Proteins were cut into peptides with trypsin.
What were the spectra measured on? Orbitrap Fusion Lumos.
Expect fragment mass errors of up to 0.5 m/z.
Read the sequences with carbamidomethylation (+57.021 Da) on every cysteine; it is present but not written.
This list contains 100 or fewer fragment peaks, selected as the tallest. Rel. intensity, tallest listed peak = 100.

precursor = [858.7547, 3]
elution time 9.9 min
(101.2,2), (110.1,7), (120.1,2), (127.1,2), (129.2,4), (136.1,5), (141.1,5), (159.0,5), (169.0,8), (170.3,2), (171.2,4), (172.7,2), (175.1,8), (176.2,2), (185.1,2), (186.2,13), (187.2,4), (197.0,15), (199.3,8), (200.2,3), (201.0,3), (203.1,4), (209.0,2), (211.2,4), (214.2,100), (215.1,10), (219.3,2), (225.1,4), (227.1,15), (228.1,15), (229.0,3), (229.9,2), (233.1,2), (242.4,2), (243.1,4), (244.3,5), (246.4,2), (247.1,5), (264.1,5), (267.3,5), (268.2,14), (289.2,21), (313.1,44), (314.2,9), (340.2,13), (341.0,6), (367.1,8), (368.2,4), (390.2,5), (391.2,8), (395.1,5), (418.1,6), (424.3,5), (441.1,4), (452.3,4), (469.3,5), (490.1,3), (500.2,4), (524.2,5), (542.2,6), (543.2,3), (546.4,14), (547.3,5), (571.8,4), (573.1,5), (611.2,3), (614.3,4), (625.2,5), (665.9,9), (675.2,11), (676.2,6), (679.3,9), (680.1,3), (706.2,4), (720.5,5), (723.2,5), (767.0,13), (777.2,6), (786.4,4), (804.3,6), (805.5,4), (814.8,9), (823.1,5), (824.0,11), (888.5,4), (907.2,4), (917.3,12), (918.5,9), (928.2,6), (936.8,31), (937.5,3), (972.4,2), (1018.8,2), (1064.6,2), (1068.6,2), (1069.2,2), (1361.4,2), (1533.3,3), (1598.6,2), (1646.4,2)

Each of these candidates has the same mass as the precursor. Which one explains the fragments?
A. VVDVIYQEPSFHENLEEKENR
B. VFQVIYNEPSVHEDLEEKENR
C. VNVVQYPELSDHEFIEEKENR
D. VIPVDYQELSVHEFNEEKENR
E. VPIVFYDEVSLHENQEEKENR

Best fit: C

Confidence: confident, 99%
Peak assignments:
y1 175.1
y2 289.2
y3 418.1
y4 546.4
y5 675.2
y6 804.3
y7 917.3
y8 1064.6
y10 2+ 665.9
y12 2+ 767.0
y15 2+ 936.8
y16 3+ 679.3
b2 214.2
b3 313.1
y6-H2O 786.4
b2-NH3 197.0
a2 186.2
y13-H2O 2+ or y13-NH3 2+ 814.8
H immonium 110.1
F immonium 120.1
Y immonium 136.1
y4 M+1 547.3
y5 M+1 676.2
y6 M+1 805.5
y7 M+1 918.5